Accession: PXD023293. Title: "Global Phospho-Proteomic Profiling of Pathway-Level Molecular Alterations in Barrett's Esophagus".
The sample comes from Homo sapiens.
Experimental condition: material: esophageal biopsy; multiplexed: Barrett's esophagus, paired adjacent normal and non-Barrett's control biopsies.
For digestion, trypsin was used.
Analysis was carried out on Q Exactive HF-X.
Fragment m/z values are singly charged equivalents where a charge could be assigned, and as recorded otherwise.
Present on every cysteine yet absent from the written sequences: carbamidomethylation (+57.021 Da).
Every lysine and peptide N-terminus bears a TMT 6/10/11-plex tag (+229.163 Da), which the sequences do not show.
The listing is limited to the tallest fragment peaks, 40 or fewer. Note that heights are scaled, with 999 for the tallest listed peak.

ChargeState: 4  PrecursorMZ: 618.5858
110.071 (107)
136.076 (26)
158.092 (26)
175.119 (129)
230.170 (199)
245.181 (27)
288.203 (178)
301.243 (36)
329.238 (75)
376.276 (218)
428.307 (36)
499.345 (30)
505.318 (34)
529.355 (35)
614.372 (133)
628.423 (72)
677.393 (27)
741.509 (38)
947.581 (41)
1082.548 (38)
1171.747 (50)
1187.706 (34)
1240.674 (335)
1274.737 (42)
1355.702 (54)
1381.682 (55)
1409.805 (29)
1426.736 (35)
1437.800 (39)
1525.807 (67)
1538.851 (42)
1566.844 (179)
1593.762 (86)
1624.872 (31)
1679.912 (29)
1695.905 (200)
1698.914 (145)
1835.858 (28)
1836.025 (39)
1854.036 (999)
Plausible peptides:
1. SIVVIHPDTGRELSPEEAHR | probable
Monoisotopic mass: 2470.3131 Da; Intensity explained: 19%; Bond coverage: 6 of 19; Protein match: Periplakin (PPL, O60437); Order not fixed by the main ion series: S1-V3, P7-D8, T9-H19
Labelled peaks: 110.07 [immonium H], 158.09 [y1-NH3], 175.12 [y1], 230.17 [whole tag], 529.36 [b3], 628.42 [b4], 741.51 [b5], 1381.68 [y12], 1593.76 [y14]